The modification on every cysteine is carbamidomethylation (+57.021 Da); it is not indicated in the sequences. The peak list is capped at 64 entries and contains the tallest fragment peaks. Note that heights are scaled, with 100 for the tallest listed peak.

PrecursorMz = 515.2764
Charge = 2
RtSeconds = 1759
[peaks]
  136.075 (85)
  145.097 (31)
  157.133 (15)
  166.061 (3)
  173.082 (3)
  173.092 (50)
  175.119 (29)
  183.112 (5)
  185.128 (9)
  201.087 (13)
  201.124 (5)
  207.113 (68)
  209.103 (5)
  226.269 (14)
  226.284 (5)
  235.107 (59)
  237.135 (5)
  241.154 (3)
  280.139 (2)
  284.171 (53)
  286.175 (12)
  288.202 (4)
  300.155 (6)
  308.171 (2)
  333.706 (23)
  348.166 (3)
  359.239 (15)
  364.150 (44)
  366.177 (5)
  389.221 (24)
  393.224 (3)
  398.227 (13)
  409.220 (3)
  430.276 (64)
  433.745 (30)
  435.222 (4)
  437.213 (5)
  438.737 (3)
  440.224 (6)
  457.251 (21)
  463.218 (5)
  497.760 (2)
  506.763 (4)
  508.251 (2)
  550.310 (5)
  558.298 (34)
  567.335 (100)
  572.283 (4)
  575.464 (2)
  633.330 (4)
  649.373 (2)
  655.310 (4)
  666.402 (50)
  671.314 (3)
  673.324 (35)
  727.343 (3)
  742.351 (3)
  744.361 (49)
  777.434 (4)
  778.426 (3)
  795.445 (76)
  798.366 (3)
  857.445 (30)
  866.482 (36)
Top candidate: YAEVHAAIR (very high, 99%)
Elemental formula: C46H72N14O13
Calculated mass: 1028.5403 Da
Precursor mass error: -2.0 ppm
Intensity explained: 76%
Bonds covered: 8 of 8
Ion assignments: 136.075 (Y immonium) | 157.133 (int(AI-CO)) | 173.092 (int(AE-CO)) | 175.119 (y1) | 185.128 (int(AI)) | 201.087 (int(AE)) | 207.113 (a2) | 209.103 (int(HA)) | 235.107 (b2) | 237.135 (int(VH)) | 280.139 (int(HAA)) | 284.171 (y5++) | 288.202 (y2) | 300.155 (int(AEV)) | 308.171 (int(VHA)) | 333.706 (y6++) | 348.166 (int(EVH-H2O)) | 359.239 (y3) | 364.150 (b3) | 366.177 (int(EVH)) | 389.221 (y7-H2O++) | 393.224 (int(HAAI)) | 398.227 (y7++) | 430.276 (y4) | 433.745 (y8++) | 435.222 (a4) | 437.213 (int(AEVH)) | 463.218 (b4) | 506.763 (p-NH3++) | 550.310 (y5-NH3) | 567.335 (y5) | 649.373 (y6-NH3) | 666.402 (y6) | 671.314 (b6) | 742.351 (b7) | 777.434 (y7-H2O) | 778.426 (y7-NH3) | 795.445 (y7) | 866.482 (y8)

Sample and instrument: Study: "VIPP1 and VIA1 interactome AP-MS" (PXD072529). Organisms in this study: Synechocystis sp. PCC 6803 and Chlamydomonas reinhardtii. Sample conditions: extract: co-immunoprecipitation eluate, in-gel trypsin digest. The proteins underwent trypsin digestion. The method of fragmentation was HCD.